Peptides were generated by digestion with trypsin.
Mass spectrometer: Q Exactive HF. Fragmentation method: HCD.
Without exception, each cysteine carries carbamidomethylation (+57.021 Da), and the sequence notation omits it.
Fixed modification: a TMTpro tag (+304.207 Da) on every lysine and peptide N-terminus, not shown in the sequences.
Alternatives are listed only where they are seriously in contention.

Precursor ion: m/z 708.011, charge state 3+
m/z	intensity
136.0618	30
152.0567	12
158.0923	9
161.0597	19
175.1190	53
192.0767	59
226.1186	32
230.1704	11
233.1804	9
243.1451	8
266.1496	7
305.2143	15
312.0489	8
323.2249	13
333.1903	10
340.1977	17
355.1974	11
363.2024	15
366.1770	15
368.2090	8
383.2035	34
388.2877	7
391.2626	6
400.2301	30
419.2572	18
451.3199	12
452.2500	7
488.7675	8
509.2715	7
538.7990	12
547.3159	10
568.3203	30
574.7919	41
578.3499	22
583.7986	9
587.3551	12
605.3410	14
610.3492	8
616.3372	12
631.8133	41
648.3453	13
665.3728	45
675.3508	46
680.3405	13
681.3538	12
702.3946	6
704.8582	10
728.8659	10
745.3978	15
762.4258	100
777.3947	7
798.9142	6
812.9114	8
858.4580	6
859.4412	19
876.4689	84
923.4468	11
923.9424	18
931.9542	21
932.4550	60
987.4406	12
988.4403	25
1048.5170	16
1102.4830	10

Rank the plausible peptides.
NQS[+79.9663]FGRGDNPPPAPQR (99%)

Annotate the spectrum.
762.4258	y7
876.4689	y8
175.1190	y1
675.3508	precursor-H3PO4+++
665.3728	y6
574.7919	b8-H3PO4++
631.8133	b9-H3PO4++
383.2035	y3-NH3
226.1186	int(PQ)
400.2301	y3
568.3203	y5
859.4412	y8-NH3
419.2572	b1
1048.5170	y10
305.2143	whole tag
363.2024	int(PPPA)
745.3978	y7-NH3
648.3453	y6-NH3
680.3405	b10-H3PO4++
616.3372	b3-H3PO4
547.3159	b2
333.1903	y6++
728.8659	b11-H3PO4++
704.8582	y13++
158.0923	y1-NH3
488.7675	b6-H3PO4++
812.9114	b13-H3PO4++
266.1496	int(PPA)
777.3947	b12-H3PO4++
391.2626	a1

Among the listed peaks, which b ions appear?
b1 and b2.

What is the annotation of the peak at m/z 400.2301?
The identity of the m/z 400.2301 peak is y3: the last 3 residues (PQR), charge 1+.